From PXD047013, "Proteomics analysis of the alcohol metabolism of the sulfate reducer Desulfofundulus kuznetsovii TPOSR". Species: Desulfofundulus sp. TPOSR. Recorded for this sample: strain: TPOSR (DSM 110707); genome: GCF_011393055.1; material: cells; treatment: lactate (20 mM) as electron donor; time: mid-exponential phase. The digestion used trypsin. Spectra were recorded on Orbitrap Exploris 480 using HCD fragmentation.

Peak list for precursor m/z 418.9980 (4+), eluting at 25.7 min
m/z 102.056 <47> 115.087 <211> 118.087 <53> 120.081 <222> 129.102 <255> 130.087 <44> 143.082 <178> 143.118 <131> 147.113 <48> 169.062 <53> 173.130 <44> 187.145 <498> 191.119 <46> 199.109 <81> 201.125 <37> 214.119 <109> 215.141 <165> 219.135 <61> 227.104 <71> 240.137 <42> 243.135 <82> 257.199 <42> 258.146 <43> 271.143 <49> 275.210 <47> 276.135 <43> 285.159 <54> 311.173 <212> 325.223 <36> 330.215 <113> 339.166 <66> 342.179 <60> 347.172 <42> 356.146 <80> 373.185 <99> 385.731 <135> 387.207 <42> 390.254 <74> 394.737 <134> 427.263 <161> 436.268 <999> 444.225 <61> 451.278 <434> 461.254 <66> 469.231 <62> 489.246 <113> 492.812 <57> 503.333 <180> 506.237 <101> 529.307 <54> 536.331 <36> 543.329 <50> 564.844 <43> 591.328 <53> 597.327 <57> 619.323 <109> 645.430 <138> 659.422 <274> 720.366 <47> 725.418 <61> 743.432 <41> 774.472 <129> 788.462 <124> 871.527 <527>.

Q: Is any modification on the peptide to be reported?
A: No, there is none to report.

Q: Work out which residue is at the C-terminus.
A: K (lysine).

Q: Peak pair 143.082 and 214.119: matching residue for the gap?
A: With a residue mass of 71.037, alanine (A) matches the gap of 71.037.

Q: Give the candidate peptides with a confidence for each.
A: AAAAFGVTIPEELKKK, probability 99%

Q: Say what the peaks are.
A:
147.113	y1
275.210	y2
645.430	y5
774.472	y6
871.527	y7
436.268	y7²⁺
492.812	y8²⁺
543.329	y9²⁺
143.082	b2
214.119	b3
285.159	b4
489.246	b6
129.102	y1-H2O
130.087	y1-NH3
257.199	y2-H2O
427.263	y7-H2O²⁺
115.087	a2
461.254	a6
240.137	int. GVT-H2O
258.146	int. GVT
276.135	int. AFG
347.172	int. AAFG
356.146	int. PEE
469.231	int. IPEE
597.327	int. PEELK
725.418	int. PEELKK
102.056	immonium E
120.081	immonium F

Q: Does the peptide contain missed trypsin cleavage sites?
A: 2 missed: after K14 and K15.

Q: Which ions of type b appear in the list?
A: b2, b3, b4 and b6.

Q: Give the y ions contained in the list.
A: y1, y2, y5, y6, y7, y8 and y9.